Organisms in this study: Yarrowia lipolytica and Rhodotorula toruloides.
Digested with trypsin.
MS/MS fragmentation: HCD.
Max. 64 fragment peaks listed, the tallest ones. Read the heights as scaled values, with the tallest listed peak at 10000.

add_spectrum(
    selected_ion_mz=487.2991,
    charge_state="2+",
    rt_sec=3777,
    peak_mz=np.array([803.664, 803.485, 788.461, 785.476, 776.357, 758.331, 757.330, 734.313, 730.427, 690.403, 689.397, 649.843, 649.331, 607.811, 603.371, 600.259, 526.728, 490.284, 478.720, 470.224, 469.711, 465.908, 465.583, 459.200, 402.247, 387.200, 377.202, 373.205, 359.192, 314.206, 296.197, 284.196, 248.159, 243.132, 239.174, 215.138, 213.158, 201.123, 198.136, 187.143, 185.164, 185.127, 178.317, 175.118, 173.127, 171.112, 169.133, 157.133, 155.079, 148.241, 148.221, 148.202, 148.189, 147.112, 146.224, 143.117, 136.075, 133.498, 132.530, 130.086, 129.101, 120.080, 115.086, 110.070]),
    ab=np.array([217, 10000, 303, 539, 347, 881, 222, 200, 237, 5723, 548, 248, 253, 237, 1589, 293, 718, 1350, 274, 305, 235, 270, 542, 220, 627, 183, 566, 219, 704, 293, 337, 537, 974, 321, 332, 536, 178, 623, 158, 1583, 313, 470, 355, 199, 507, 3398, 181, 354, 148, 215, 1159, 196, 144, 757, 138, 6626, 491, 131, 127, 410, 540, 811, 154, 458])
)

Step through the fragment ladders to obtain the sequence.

Charge 2+ and m/z 487.2991 put the neutral mass of the precursor at 972.584 Da.

y series, reading in from the C-terminus, initial value water plus a proton (19.018):
y1 147.112: +128.094 = K
y2 248.159: +101.047 = T
y3 377.202: +129.043 = E
y4 490.284: +113.082 = L/I
y5 603.371: +113.087 = L/I
y6 690.403: +87.032 = S
y7 803.485: +113.082 = L/I
What is left from the last y ion to MH+: 170.11 = a gap (could be A + V, or G + L/I, in either order)

From a start of one proton (1.007), the b ions read from the N-terminal end:
b2 171.112: +170.105 = a gap (could be A + V, or G + L/I, in either order)
b3 284.196: +113.084 = L/I

Partial sequence: {170.105}LSLLETK. Any L could be I.

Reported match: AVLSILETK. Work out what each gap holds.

AV accounts for the 170.105 gap (calc. 170.106).
Total: 972.586 Da calculated, 972.584 Da from the precursor.

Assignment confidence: almost certain, 99%
Assigned peaks: 147.112 [y1 +K], 248.159 [y2 +T], 377.202 [y3 +E], 490.284 [y4 +L], 603.371 [y5 +I], 690.403 [y6 +S], 803.485 [y7 +L], 402.247 [y7++], 171.112 [b2 +AV], 284.196 [b3 +L], 129.101 [y1-H2O], 130.086 [y1-NH3], 359.192 [y3-H2O], 785.476 [y7-H2O], 143.117 [a2], 173.127 [LS-CO internal], 185.164 [VL-CO internal], 201.123 [LS internal], 213.158 [VL internal], 215.138 [LE-CO internal], 243.132 [LE internal], 296.197 [LSI-H2O internal], 314.206 [LSI internal]